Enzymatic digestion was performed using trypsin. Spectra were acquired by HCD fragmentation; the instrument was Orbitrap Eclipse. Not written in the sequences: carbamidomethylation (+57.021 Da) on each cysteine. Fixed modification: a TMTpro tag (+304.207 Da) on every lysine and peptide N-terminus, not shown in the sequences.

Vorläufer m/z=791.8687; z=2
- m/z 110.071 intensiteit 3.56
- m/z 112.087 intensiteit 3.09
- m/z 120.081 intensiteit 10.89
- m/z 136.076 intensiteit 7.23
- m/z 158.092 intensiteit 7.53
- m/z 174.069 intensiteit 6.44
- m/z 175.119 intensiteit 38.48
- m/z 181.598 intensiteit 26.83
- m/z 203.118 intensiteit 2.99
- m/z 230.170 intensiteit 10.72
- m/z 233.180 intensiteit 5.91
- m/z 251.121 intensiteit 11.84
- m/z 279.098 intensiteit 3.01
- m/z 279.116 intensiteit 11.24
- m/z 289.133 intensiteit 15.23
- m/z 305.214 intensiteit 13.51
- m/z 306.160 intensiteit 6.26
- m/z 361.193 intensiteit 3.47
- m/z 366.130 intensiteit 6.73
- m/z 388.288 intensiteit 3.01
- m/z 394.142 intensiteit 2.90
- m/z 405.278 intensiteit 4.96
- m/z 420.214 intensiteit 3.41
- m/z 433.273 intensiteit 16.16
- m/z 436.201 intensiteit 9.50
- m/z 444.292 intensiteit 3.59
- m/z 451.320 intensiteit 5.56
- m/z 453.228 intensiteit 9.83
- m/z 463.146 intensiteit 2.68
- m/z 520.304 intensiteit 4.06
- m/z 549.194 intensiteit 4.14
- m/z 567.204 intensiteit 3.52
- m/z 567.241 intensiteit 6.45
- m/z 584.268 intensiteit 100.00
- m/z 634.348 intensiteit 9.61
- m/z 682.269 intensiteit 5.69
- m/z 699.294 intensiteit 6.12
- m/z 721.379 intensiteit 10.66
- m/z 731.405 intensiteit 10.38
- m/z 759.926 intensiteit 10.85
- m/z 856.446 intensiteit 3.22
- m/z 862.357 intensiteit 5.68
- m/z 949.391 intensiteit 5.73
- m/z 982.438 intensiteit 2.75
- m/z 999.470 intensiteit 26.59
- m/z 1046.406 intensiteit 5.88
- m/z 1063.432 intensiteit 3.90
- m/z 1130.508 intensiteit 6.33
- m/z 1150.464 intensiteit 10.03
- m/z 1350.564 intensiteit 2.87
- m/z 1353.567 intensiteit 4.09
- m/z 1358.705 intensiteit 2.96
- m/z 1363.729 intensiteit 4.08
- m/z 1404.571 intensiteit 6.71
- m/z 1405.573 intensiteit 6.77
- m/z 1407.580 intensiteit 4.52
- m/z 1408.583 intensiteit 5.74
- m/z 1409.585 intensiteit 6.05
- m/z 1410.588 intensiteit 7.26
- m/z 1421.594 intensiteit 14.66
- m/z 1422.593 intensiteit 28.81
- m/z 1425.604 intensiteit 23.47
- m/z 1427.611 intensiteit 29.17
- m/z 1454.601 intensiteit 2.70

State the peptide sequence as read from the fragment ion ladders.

From precursor m/z 791.8687 and charge 2+, the neutral mass comes to 1581.723 Da.

The y ladder begins at 19.018 (water plus a proton) and is read from the C-terminus:
y1 175.119: +156.101 = R
y2 306.160: +131.041 = M
y3 453.228: +147.068 = F
y4 584.268: +131.040 = M
y5 699.294: +115.026 = D
y6 862.357: +163.063 = Y
y7 949.391: +87.034 = S
y8 1063.432: +114.041 = N
y9 1150.464: +87.032 = S
MH+ minus the last y ion: 432.27 = Q with the terminal +304.21

The b-ion series, read from the N-terminus, with a start of 1.007 (one proton):
b1 433.273: +432.266 = Q with the terminal +304.21
b2 520.304: +87.031 = S
b3 634.348: +114.044 = N
b4 721.379: +87.031 = S
b6 999.470: +278.091 = a gap that may be D + Y, or F + M, or M + M(+15.99) (this step gives no order)
b7 1130.508: +131.038 = M
Gap from the last b ion to MH+ - H2O: 434.21 = residues left unassigned

The matching sequence is QSNSYDMFMR, which has a calculated mass of 1581.724 Da.

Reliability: 99%
Peak annotations:
  112.087 imm(R-NH3)
  120.081 imm(F)
  136.076 imm(Y)
  158.092 y1-NH3
  175.119 y1
  251.121 int(MF-CO)
  279.098 int(YD)
  279.116 int(MF)
  289.133 y2-NH3
  305.214 cleaved tag
  306.160 y2
  366.130 int(SYD)
  394.142 int(DMF)
  405.278 a1
  433.273 b1
  436.201 y3-NH3
  453.228 y3
  520.304 b2
  567.241 y4-NH3
  584.268 y4
  634.348 b3
  682.269 y5-NH3
  699.294 y5
  721.379 b4
  862.357 y6
  949.391 y7
  982.438 b6-NH3
  999.470 b6
  1046.406 y8-NH3
  1063.432 y8
  1130.508 b7
  1150.464 y9